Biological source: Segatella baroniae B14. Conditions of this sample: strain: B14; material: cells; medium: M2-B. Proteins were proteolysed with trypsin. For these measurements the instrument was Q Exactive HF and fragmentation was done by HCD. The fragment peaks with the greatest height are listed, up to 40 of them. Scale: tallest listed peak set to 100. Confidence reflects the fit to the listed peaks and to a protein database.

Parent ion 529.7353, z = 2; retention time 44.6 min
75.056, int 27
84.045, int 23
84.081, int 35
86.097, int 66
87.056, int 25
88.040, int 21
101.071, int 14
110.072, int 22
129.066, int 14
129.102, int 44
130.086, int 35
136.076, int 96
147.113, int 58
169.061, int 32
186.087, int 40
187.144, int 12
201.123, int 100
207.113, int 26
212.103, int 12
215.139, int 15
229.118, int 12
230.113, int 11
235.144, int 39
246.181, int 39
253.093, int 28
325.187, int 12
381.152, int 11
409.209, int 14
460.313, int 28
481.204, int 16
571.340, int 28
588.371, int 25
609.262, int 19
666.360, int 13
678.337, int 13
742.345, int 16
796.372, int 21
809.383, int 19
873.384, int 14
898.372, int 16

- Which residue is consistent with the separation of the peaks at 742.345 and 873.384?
  The gap comes to 131.039. The residue that fits is methionine (M), residue mass 131.040.

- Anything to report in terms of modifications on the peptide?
  Yes, the peptide is modified: oxidation on M5.

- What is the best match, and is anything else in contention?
  GQMSM(ox)VFDK
Confidence: 0.98
Not ruled out: none found

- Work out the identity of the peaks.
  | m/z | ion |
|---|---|
| 147.113 | y1 |
| 409.209 | y3 |
| 742.345 | y6 |
| 873.384 | y7 |
| 186.087 | b2 |
| 129.102 | y1-H2O |
| 130.086 | y1-NH3 |
| 809.383 | y7-CH4SO |
| 169.061 | b2-NH3 |
| 84.045 | Q-NH3 immonium |
| 84.081 | K-NH3 immonium |
| 88.040 | D immonium |
| 101.071 | Q immonium |
Likely co-fragmented peptide: DLDHQSSNVQTIVK [z=3] - b2 229.118, y2 246.181, y4 460.313, b4 481.204, y5 588.371, b5 609.262